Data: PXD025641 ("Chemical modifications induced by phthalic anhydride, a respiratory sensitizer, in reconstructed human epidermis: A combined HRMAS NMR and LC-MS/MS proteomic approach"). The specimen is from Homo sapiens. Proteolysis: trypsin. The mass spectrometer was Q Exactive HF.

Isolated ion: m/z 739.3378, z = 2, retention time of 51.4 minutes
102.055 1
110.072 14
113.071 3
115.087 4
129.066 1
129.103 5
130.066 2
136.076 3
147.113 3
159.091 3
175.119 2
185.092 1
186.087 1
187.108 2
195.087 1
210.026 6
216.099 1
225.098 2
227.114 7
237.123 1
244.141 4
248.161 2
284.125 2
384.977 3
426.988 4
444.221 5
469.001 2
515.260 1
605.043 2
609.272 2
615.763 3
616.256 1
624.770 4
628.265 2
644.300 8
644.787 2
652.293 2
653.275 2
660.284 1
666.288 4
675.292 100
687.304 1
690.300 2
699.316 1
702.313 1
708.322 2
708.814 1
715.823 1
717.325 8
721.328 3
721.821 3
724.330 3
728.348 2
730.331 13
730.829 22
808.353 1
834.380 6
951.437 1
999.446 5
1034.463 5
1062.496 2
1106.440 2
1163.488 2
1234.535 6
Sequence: no reliable match